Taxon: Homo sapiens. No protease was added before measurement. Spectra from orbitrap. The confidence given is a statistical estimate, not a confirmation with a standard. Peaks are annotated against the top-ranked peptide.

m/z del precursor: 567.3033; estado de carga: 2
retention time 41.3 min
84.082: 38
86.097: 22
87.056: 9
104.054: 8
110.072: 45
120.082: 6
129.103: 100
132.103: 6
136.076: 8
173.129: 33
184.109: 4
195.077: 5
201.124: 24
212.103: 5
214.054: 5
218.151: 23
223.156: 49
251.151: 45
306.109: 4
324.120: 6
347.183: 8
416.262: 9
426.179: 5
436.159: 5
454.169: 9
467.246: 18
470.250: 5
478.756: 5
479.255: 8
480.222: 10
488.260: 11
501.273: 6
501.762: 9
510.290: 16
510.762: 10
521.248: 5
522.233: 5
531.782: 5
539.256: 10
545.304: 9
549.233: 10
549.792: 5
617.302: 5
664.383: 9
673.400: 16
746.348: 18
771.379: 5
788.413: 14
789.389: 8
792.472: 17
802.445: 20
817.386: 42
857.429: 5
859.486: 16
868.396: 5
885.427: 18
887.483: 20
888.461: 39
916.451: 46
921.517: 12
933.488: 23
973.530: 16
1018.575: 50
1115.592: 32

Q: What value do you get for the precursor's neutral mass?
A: 1132.592 Da, from (m/z − 1.00728) × 2.

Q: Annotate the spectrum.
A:
- y1 +L, 132.10
- y3 +QR, 416.26
- y4 +E, 545.30
- y5 +K, 673.40
- y6 +E, 802.45
- y7 +M, 933.49
- y7(2+), 467.25
- b2 +SL, 201.12
- b8(2+), 501.76
- y7-NH3, 916.45
- a2, 173.13
- imm K-NH3, 84.08
- imm L/I, 86.10
- imm M, 104.05

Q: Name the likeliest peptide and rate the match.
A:
* SLMEKEQRL: 99%